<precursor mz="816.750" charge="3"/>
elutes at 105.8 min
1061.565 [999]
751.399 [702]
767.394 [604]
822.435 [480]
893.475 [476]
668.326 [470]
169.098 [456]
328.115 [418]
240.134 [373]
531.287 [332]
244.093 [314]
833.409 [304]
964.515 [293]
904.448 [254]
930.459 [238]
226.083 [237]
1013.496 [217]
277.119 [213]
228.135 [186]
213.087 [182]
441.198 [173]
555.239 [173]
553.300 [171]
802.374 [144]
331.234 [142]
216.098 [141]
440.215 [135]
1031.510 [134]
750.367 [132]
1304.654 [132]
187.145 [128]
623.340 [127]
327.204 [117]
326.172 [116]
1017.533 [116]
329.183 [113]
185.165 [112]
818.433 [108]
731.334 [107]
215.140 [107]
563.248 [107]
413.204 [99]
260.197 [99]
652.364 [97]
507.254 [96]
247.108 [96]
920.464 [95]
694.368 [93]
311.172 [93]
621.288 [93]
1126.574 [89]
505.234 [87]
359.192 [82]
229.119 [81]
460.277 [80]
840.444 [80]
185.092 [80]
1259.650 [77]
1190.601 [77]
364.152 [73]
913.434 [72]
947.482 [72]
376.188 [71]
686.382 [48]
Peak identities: 260.197 is y2 +LK | 331.234 is y3 +A | 460.277 is y4 +E | 623.340 is y5 +Y | 751.399 is y7 +GA | 822.435 is y8 +A | 893.475 is y9 +A | 964.515 is y10 +A | 1061.565 is y11 +P | 531.287 is y11(2+) | 1190.601 is y12 +E | 1304.654 is y13 +N | 213.087 is b2 +DP | 328.115 is b3 +D | 441.198 is b4 +I | 555.239 is b5 +N | 668.326 is b6 +L | 767.394 is b7 +V | 930.459 is b8 +Y | 1031.510 is b9 +T | 947.482 is y10-17 | 750.367 is b7-17 | 913.434 is b8-17 | 1013.496 is b9-18 | 1126.574 is b10-18 | 185.092 is a2 | 413.204 is a4 | 169.098 is internal-PA | 187.145 is internal-TI-28 | 215.140 is internal-TI | 216.098 is internal-NE-28 | 226.083 is internal-NE-18 | 228.135 is internal-IN | 229.119 is internal-DI | 240.134 is internal-PAA | 244.093 is internal-NE | 311.172 is internal-PAAA | 326.172 is internal-PDI | 327.204 is internal-NLV | 329.183 is internal-TIN | 364.152 is internal-AYE | 440.215 is internal-PDIN | 553.300 is internal-PDINL | 652.364 is internal-PDINLV
Ranking:
1. DPDINLVYTINEPAAAGAYEALK (0.99)
Chemical formula: C110H170N26O37
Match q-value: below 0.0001
From protein: Mannose-binding protein / fructose-binding protein / ribose-binding protein (Pden_0505, A1AZC3)
Position in protein: 222-244
Organism: Paracoccus denitrificans
Order not fixed by the main ion series: D1-P2, G17-A18, L22-K23

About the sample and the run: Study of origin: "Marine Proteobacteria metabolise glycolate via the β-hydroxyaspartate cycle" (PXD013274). Organism(s): Paracoccus denitrificans PD1222. Recorded for this sample: strain: PD1222; material: cells; time: mid-exponential phase; extract: SDS lysate, tryptic peptides (SP3). Enzyme used for proteolysis: trypsin. The instrument was Q Exactive.